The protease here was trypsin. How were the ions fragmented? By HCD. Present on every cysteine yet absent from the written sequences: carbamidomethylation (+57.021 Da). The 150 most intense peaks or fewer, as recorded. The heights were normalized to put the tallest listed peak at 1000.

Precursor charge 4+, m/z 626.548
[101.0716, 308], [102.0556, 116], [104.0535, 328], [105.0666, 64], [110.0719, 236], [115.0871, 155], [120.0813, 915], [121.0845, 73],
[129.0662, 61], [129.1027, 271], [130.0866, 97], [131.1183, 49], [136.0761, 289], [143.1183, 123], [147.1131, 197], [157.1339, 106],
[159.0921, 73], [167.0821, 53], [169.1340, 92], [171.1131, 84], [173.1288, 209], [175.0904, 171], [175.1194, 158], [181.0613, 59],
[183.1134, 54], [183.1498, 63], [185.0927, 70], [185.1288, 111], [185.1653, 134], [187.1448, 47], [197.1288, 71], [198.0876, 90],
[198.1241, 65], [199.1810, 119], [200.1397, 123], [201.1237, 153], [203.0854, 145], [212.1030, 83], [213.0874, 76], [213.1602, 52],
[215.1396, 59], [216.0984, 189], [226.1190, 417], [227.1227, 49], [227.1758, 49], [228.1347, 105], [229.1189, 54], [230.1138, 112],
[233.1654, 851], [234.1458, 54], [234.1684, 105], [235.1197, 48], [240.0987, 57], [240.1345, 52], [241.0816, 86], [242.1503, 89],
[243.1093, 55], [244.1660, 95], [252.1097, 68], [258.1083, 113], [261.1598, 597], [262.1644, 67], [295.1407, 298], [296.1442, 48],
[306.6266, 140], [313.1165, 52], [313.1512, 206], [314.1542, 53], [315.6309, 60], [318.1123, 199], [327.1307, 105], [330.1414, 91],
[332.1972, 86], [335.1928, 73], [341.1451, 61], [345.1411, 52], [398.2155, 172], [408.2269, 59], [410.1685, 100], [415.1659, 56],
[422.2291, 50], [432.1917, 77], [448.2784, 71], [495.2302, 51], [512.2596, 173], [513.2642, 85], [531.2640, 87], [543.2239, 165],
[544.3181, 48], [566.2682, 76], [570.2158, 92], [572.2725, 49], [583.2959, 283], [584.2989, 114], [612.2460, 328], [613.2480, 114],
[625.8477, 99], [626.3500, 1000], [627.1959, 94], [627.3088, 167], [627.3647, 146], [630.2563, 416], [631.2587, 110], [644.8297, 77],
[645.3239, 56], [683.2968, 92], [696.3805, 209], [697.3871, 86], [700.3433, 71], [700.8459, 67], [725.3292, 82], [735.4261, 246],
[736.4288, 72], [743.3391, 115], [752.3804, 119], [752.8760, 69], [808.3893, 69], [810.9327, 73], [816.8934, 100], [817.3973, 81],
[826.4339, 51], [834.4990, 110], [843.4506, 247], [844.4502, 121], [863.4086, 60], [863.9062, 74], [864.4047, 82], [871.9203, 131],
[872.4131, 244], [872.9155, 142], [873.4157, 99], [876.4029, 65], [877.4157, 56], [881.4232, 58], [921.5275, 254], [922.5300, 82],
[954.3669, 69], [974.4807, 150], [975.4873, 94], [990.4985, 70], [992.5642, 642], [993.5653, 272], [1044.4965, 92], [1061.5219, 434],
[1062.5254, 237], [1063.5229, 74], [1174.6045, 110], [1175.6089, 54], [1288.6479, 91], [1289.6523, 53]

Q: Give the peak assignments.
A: 147.1131 = y1+ +K | 261.1598 = y2+ +N | 398.2155 = y3+ +H | 512.2596 = y4+ +N | 583.2959 = y5+ +A | 696.3805 = y6+ +L | 843.4506 = y7+ +F | 422.2291 = y7++ | 974.4807 = y8+ +M | 1061.5219 = y9+ +S | 531.2640 = y9++ | 1174.6045 = y10+ +L | 1288.6479 = y11+ +N | 644.8297 = y11++ | 752.3804 = y13++ +SQ | 816.8934 = y14++ +E | 203.0854 = b2+ +MA | 318.1123 = b3+ +D | 415.1659 = b4+ +P | 543.2239 = b5+ +Q | 630.2563 = b6+ +S | 743.3391 = b7+ +I | 129.1027 = y1-H2O+ | 130.0866 = y1-NH3+ | 495.2302 = y4-NH3+ | 566.2682 = y5-NH3+ | 1044.4965 = y9-NH3+ | 700.3433 = y12-NH3++ | 808.3893 = y14-NH3++ | 871.9203 = y15-H2O++ | 872.4131 = y15-NH3++ | 612.2460 = b6-H2O+ | 725.3292 = b7-H2O+ | 175.0904 = a2+ | 157.1339 = LA-CO internal | 173.1288 = SI-CO internal | 183.1134 = SI-H2O internal | 185.0927 = DP-CO internal | 185.1288 = LA internal | 198.0876 = QS-H2O internal | 198.1241 = PQ-CO internal | 200.1397 = NL-CO internal | 201.1237 = SI internal | 213.0874 = DP internal | 216.0984 = QS internal | 226.1190 = PQ internal | 228.1347 = NL internal | 230.1138 = QE-CO internal | 240.0987 = QE-H2O internal | 242.1503 = IQ internal | 243.1093 = QN internal | 252.1097 = NH internal | 258.1083 = QE internal | 295.1407 = PQS-H2O internal | 313.1512 = PQS internal | 327.1307 = QES-H2O internal | 330.1414 = SQN internal | 332.1972 = FLA internal | 341.1451 = DPQ internal | 345.1411 = QES internal | 101.0716 = immonium Q | 102.0556 = immonium E | 104.0535 = immonium M | 110.0719 = immonium H | 120.0813 = immonium F | 121.0845 = immonium F isotope | 227.1227 = PQ internal isotope | 262.1644 = y2+ isotope | 296.1442 = PQS-H2O internal isotope | 314.1542 = PQS internal isotope | 513.2642 = y4+ isotope | 584.2989 = y5+ isotope | 613.2480 = b6-H2O+ isotope | 631.2587 = b6+ isotope | 697.3871 = y6+ isotope | 700.8459 = y12-NH3++ isotope | 752.8760 = y13++ isotope | 817.3973 = y14++ isotope | 844.4502 = y7+ isotope | 872.9155 = y15-NH3++ isotope | 873.4157 = y15-NH3++ 2nd isotope | 975.4873 = y8+ isotope | 1062.5254 = y9+ isotope | 1063.5229 = y9+ 2nd isotope | 1175.6089 = y10+ isotope | 1289.6523 = y11+ isotope

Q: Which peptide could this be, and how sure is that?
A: MADPQSIQESQNLSMFLANHNK
Assignment confidence: very strong, 99%

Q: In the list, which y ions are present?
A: y1, y2, y3, y4, y5, y6, y7, y8, y9, y10, y11, y13 and y14.